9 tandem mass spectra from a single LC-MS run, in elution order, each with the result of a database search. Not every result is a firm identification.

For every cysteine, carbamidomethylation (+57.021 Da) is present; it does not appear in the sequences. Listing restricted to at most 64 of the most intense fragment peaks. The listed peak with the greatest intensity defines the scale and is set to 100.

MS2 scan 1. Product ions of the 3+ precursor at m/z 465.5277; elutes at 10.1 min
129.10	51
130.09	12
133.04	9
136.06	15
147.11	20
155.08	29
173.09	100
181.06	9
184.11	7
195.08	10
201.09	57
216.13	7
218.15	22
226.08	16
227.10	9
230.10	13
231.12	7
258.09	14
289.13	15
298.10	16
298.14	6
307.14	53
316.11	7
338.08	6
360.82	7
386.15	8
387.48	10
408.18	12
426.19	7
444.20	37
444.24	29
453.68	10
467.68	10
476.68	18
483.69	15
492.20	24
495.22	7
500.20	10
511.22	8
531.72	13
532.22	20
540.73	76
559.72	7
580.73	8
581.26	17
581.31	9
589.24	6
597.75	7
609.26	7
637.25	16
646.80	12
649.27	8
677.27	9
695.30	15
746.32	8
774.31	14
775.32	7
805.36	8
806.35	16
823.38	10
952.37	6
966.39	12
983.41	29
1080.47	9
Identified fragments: 173.09 [a2] | 540.73 [y8(2+)] | 201.09 [b2] | 307.14 [y2] | 129.10 [y1-H2O] | 444.20 [y3] | 492.20 [y7(2+)] | 147.11 [y1] | 532.22 [y8-NH3(2+)] | 581.26 [y4] | 637.25 [internal-PCQNH] | 298.10 [internal-HC] | 483.69 [y7-NH3(2+)] | 695.30 [y5] | 289.13 [y2-H2O] | 258.09 [internal-PC] | 774.31 [internal-PCQNHH] | 230.10 [internal-PC-CO] | 130.09 [y1-NH3] | 467.68 [b8-NH3(2+)] | 133.04 [C(cam) immonium] | 386.15 [internal-PCQ] | 360.82 [y8(3+)] | 426.19 [y3-H2O] | 597.75 [y9(2+)] | 589.24 [y9-NH3(2+)]
Possible identities:
1. AENPCQNHHCK (prob. 0.99)

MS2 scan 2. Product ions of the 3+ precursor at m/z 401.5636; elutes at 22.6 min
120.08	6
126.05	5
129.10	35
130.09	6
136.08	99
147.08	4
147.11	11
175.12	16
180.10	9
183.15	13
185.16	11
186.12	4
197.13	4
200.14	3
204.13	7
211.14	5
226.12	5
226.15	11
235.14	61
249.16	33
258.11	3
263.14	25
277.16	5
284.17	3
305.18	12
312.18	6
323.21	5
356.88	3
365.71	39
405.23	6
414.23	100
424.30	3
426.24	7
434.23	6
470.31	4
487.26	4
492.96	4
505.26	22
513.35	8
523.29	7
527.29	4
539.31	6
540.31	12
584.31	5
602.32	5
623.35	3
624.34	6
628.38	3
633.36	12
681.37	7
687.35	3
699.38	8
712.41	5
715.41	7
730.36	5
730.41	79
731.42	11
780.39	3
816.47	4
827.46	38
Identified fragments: 414.23 [y8(2+)] | 136.08 [Y immonium] | 730.41 [y7] | 235.14 [a2] | 365.71 [y7(2+)] | 827.46 [y8] | 129.10 [y1-H2O] | 249.16 [internal-YL-CO] | 263.14 [b2] | 505.26 [y5] | 183.15 [internal-LP-CO] | 633.36 [y6] | 305.18 [y3] | 147.11 [y1] | 226.15 [internal-PK] | 204.13 [y2] | 523.29 [internal-PPKAE] | 426.24 [internal-PKAE] | 405.23 [y8-H2O(2+)] | 130.09 [y1-NH3] | 434.23 [y4] | 277.16 [internal-YL] | 323.21 [internal-PPK] | 211.14 [internal-LP] | 527.29 [internal-PKAET] | 186.12 [y2-H2O] | 487.26 [y5-H2O] | 200.14 [internal-KA]
Possible identities:
1. VYLPPKAETGK (prob. 0.99)

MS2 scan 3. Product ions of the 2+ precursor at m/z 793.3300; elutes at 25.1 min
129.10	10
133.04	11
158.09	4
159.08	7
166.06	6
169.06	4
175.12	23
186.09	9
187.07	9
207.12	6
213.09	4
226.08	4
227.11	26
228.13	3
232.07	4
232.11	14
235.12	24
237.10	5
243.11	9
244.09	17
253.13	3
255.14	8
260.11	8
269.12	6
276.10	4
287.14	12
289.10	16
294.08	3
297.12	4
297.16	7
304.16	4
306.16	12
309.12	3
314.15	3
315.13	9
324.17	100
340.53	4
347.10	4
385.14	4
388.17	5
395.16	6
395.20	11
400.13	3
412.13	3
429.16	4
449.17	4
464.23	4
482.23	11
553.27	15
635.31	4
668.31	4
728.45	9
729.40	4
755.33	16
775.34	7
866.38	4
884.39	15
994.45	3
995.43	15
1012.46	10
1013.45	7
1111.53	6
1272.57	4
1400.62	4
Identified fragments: 324.17 [y3] | 227.11 [y2] | 235.12 [internal-PH] | 755.33 [y8] | 289.10 [internal-GAC] | 553.27 [y6] | 232.11 [internal-CV-CO] | 306.16 [y3-H2O] | 395.20 [y4] | 133.04 [C(cam) immonium] | 482.23 [y5] | 243.11 [b3] | 186.09 [b2] | 187.07 [internal-DA] | 260.11 [internal-CV] | 159.08 [internal-AS] | 207.12 [internal-PH-CO] | 388.17 [internal-GACV] | 668.31 [y7] | 158.09 [a2] | 464.23 [y5-H2O] | 169.06 [b2-NH3] | 297.12 [b4-NH3] | 232.07 [internal-AC] | 226.08 [b3-NH3] | 314.15 [b4]
Possible identities:
1. GQGACVQ(deam)ESDASAPHA (prob. 0.50)
2. GQ(deam)GACVQESDASAPHA (prob. 0.45)
Localization is not certain.

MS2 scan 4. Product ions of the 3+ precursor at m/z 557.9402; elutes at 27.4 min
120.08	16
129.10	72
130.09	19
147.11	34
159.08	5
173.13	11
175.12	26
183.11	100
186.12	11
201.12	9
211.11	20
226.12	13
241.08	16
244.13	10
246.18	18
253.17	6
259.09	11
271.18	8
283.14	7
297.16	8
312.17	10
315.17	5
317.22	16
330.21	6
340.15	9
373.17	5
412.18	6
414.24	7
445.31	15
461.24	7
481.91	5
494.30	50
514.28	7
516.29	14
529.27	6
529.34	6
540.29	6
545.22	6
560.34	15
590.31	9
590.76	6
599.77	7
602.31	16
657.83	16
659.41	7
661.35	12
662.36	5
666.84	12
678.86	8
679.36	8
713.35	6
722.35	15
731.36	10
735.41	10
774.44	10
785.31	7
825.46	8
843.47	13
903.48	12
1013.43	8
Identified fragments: 183.11 [a2] | 129.10 [y1-H2O] | 147.11 [y1] | 211.11 [b2] | 130.09 [y1-NH3] | 246.18 [y2] | 657.83 [y12-H2O(2+)] | 602.31 [y11(2+)] | 317.22 [y3] | 241.08 [internal-EE-H2O] | 560.34 [y5] | 445.31 [y4] | 722.35 [y13-H2O(2+)] | 516.29 [y9(2+)] | 666.84 [y12(2+)] | 903.48 [y8] | 259.09 [internal-EE] | 244.13 [internal-DK] | 731.36 [y13(2+)] | 774.44 [y7] | 340.15 [b3] | 414.24 [internal-VDKA] | 659.41 [y6] | 330.21 [y6(2+)] | 315.17 [internal-DKA] | 373.17 [internal-DKE]
Possible identities:
1. (pyro)-QVEEGDKEDVDKAVK (prob. 0.99)

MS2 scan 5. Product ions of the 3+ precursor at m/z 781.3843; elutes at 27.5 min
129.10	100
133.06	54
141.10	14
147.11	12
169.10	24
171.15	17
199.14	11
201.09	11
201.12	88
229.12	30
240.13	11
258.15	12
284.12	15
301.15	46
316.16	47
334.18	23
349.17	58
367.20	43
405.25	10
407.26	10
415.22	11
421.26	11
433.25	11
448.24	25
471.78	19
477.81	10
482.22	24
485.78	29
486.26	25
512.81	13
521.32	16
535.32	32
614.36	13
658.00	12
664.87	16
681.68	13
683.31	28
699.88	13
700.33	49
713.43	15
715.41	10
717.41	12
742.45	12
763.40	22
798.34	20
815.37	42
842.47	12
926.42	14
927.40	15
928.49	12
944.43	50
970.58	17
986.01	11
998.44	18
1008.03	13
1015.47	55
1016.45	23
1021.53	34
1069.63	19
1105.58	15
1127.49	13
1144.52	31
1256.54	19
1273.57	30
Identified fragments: 201.12 [a2] | 133.06 [y1] | 944.43 [y9] | 700.33 [y7] | 301.15 [y3] | 815.37 [y8] | 535.32 [b9(2+)] | 229.12 [b2] | 485.78 [b8(2+)] | 683.31 [y7-NH3] | 486.26 [b4] | 798.34 [y8-NH3] | 1069.63 [b9] | 998.44 [y10-NH3] | 284.12 [y3-NH3] | 699.88 [b12(2+)] | 614.36 [b5] | 742.45 [b6] | 928.49 [b16(2+)] | 240.13 [internal-APA]
Possible identities:
1. DLKEKKEVVEEAEN(deam)GRDAPAN (prob. 0.99)

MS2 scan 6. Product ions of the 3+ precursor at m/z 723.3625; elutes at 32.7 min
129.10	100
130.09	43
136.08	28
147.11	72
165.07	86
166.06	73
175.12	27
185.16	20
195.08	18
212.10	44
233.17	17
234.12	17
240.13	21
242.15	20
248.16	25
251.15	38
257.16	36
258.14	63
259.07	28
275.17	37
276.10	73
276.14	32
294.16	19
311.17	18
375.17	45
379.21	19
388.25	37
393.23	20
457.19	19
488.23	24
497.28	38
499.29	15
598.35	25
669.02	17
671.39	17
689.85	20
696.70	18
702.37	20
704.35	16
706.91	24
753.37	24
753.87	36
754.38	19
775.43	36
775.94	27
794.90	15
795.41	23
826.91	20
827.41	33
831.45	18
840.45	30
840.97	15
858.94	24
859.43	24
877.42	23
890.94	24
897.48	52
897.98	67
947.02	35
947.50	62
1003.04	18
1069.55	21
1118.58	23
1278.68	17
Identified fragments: 129.10 [y1-H2O] | 276.10 [b2] | 147.11 [y1] | 258.14 [y2-NH3] | 375.17 [b3] | 212.10 [b2-CH4SO] | 130.09 [y1-NH3] | 275.17 [y2] | 388.25 [y3] | 257.16 [y2-H2O] | 753.87 [b13-H2O(2+) 13C] | 775.43 [y13(2+)] | 259.07 [b2-NH3] | 753.37 [b13-H2O(2+)] | 311.17 [b3-CH4SO] | 499.29 [y4-NH3]
Possible identities:
1. M(ox)QVDEHARPQTTLEQLQK (prob. 0.90)

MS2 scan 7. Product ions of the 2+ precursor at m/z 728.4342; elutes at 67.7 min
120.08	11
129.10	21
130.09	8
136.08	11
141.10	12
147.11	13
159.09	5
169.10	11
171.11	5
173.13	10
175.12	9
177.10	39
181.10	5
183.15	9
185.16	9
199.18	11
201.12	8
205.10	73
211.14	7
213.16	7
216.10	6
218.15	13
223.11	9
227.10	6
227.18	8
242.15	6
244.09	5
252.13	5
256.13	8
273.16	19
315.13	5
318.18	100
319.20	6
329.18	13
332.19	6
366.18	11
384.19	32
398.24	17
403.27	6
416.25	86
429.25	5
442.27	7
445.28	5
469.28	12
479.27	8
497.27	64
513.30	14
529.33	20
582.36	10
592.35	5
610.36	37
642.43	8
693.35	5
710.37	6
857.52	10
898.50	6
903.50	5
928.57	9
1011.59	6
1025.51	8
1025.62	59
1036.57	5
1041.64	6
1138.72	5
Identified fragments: 318.18 [b3] | 416.25 [y4] | 205.10 [b2] | 497.27 [internal-PASQI] | 177.10 [a2] | 610.36 [internal-PASQII] | 384.19 [internal-PASQ] | 129.10 [y1-H2O] | 529.33 [y5] | 398.24 [y4-H2O] | 513.30 [y10(2+)] | 218.15 [y2] | 329.18 [internal-SQI] | 147.11 [y1] | 141.10 [internal-PA-CO] | 199.18 [internal-LL-CO] | 169.10 [internal-PA] | 120.08 [F immonium] | 183.15 [internal-LP-CO] | 256.13 [internal-PAS] | 201.12 [y2-NH3] | 130.09 [y1-NH3] | 227.18 [internal-LL] | 211.14 [internal-LP] | 442.27 [internal-SQII] | 242.15 [internal-QI] | 216.10 [internal-SQ] | 319.20 [y3]
Possible identities:
1. GFLLPASQIIPTAK (prob. 0.99)

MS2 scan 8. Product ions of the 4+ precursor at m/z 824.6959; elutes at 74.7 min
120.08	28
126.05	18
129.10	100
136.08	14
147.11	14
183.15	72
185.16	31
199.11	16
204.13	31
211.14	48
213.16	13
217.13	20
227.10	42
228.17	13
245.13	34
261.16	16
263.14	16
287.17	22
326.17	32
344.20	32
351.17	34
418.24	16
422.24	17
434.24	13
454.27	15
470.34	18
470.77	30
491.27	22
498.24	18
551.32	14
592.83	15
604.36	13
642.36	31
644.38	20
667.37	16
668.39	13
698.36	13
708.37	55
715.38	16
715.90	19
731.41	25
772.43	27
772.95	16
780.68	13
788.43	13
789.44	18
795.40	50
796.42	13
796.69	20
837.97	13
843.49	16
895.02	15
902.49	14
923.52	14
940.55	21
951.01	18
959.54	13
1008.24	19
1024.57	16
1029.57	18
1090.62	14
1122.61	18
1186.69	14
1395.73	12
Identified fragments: 129.10 [y1-H2O] | 183.15 [a2] | 708.37 [y6] | 795.40 [y7] | 211.14 [b2] | 351.17 [y3] | 344.20 [internal-PFV] | 326.17 [internal-PEV] | 204.13 [y2] | 120.08 [F immonium] | 772.43 [b13(2+)] | 731.41 [y7-CH4SO] | 287.17 [y3-CH4SO] | 491.27 [internal-PFVF] | 498.24 [y4] | 454.27 [internal-PEVK] | 147.11 [y1] | 698.36 [y12(2+)] | 434.24 [y4-CH4SO] | 796.42 [y27(4+)]
Possible identities:
1. IPPEVKFNKPFVFLMIEQNTKSPLFM(ox)GK (prob. 0.90)

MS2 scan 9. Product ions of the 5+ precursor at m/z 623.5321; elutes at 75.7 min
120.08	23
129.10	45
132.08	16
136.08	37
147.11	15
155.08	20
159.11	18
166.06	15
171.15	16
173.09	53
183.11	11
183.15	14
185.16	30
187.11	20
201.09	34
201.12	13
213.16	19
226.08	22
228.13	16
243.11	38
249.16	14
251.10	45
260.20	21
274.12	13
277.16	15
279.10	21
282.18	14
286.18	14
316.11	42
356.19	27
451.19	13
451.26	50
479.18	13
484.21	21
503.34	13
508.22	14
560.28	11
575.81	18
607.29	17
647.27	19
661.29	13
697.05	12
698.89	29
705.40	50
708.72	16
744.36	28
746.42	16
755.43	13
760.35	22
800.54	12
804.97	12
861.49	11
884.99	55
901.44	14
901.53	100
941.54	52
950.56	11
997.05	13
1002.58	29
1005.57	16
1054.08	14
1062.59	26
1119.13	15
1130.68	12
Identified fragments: 901.53 [y8] | 884.99 [y15(2+)] | 173.09 [a2] | 941.54 [y16(2+)] | 705.40 [y6] | 451.26 [y8(2+)] | 129.10 [y1-H2O] | 316.11 [b3] | 136.08 [Y immonium] | 201.09 [b2] | 698.89 [y12(2+)] | 1002.58 [y9] | 1062.59 [y18(2+)] | 760.35 [b7-H2O] | 708.72 [y18(3+)] | 746.42 [y13-H2O(2+)] | 1005.57 [y17(2+)] | 147.11 [y1] | 1119.13 [y19(2+)] | 1054.08 [y18-NH3(2+)] | 755.43 [y13(2+)] | 661.29 [b6-H2O] | 997.05 [y17-NH3(2+)] | 503.34 [y4] | 479.18 [b4] | 451.19 [a4] | 804.97 [y14(2+)] | 1130.68 [y10]
Possible identities:
1. AEDYLSVVLNQLCVLHEKTPVSDRVTK (prob. 0.90)

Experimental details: The sample was prepared from Homo sapiens. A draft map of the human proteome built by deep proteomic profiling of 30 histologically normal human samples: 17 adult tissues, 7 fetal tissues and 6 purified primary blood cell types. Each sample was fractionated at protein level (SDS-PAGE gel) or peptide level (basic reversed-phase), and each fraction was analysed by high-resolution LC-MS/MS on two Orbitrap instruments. The sample: clinical group: histologically normal; time: fetal; material: gut; extract: basic reversed-phase peptide fractionation; method: basic reversed-phase fractionation, LTQ Orbitrap Elite; fraction: 03. Fragmentation type: HCD.